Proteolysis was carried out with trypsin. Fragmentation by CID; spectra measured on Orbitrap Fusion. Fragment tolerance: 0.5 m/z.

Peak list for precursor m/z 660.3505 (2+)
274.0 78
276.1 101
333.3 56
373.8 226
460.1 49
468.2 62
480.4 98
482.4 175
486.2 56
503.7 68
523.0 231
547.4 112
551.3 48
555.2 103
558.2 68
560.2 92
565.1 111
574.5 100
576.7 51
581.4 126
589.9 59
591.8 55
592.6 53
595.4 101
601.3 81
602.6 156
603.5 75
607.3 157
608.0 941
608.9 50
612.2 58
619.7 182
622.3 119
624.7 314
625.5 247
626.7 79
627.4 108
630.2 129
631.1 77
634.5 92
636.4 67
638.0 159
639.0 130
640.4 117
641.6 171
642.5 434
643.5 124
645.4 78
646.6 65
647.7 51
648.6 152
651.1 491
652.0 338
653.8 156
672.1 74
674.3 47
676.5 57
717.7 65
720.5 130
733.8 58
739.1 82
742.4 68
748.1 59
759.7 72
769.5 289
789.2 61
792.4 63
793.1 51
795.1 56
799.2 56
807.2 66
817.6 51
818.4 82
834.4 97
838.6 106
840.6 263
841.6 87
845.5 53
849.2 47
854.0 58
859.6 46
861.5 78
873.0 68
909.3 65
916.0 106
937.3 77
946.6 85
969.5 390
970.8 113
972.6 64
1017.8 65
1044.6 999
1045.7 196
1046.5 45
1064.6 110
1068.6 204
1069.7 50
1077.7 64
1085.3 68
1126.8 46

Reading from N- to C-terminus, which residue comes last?
R, arginine.

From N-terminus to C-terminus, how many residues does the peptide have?
Its length is 12 residues.

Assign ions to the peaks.
  482.4 y4
  595.4 y5
  769.5 y7
  840.6 y8
  969.5 y9
  1068.6 y10
  480.4 b4
  551.3 b5
  838.6 b8
  1064.6 b10
  333.3 b3-H2O
  651.1 precursor-H2O++
  841.6 y8 13C
  1069.7 y10 13C

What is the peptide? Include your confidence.
1) DK[Label:13C(6)15N(2)]VEASSLPEAR[Label:13C(6)15N(4)] (almost certain, 99%)

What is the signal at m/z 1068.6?
The annotation at m/z 1068.6 is y10, which stands for the last 10 residues (VEASSLPEAR), charge 1+.